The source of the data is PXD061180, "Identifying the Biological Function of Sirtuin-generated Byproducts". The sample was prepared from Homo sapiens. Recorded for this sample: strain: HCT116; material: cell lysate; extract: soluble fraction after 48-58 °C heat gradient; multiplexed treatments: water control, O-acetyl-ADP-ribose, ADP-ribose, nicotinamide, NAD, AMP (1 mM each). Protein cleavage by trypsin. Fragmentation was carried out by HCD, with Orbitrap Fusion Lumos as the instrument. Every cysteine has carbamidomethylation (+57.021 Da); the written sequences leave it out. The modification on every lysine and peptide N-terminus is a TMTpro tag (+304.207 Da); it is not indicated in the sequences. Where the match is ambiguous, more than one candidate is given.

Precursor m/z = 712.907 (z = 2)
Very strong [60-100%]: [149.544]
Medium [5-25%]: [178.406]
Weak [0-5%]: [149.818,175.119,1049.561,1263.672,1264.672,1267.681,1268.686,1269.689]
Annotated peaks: {"y1": 175.12, "y9": 1049.56}
Candidate sequences:
1. AAFLTELAER 60%